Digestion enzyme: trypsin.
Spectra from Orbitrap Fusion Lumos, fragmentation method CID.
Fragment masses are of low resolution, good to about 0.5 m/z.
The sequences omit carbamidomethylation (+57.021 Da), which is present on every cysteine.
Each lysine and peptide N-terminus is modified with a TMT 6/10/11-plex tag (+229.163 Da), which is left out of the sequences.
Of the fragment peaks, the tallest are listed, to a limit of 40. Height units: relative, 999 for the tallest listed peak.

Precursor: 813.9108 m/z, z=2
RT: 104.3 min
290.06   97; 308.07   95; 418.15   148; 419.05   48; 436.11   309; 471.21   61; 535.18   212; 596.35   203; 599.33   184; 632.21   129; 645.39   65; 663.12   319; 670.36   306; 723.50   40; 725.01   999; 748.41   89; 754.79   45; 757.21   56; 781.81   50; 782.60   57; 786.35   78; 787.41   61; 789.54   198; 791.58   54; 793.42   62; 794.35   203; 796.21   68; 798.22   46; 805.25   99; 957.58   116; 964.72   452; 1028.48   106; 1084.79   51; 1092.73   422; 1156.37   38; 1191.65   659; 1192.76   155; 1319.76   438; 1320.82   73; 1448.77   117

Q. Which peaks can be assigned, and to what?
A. y2 at 308.07; y3 at 436.11; y4 at 535.18; y5 at 663.12; y7 at 957.58; y8 at 1028.48; y9 at 1156.37; b3 at 471.21; b4 at 599.33; b5 at 670.36; b7 at 964.72; b8 at 1092.73; b9 at 1191.65; b10 at 1319.76; b11 at 1448.77; y2-18 at 290.06; y3-18 at 418.15; y5-18 at 645.39; y6-17 at 793.42; a6 at 789.54; b9 M+1 at 1192.76; b10 M+1 at 1320.82

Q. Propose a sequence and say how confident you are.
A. AGLQAFFQVQEC - firm